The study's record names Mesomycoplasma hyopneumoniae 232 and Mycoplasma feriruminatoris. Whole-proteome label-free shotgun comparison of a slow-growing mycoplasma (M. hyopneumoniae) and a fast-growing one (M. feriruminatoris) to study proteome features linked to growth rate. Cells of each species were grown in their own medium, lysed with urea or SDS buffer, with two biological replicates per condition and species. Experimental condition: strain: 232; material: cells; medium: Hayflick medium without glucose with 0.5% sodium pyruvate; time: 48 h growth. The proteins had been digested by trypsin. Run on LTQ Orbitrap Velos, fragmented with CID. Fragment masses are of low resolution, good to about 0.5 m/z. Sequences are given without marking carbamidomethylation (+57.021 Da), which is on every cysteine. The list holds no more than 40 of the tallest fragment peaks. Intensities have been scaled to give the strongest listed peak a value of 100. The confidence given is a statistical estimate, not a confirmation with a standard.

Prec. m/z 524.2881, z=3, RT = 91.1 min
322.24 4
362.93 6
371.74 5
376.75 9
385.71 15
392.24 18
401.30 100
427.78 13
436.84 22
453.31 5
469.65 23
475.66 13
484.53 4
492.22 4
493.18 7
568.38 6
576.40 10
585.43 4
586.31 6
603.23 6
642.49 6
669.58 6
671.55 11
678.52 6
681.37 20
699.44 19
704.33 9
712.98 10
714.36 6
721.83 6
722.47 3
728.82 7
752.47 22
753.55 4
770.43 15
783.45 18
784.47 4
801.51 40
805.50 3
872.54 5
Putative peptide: GASWLALAPTDEIVK
Confidence: 99%
Next best: none
Modified residues: none
Formula: C72H115N17O22
Mass error: +1.4 ppm
Share of listed intensity explained: 74%
Bonds covered: 5 of 14
From protein: Phosphotriesterase-related protein (mhp389, Q600R5)
Residues: 106-120
Neutral mass: 1569.842 Da
Identified fragments: b8-H2O^2+ = 376.75; b8^2+ = 385.71; y7-H2O^2+ = 392.24; y7^2+ = 401.30; y8-H2O^2+ = 427.78; y8^2+ = 436.84; b6-H2O = 568.38; y11-H2O^2+ = 576.40; y12^2+ = 678.52; b7-H2O = 681.37; b7 = 699.44; y6 = 704.33; b14^2+ or y13-H2O^2+ = 712.98; y13^2+ = 721.83; b8-H2O = 752.47; b8-H2O 13C = 753.55; b8 = 770.43; y7-H2O = 783.45; y7-H2O 13C = 784.47; y7 = 801.51; y8 = 872.54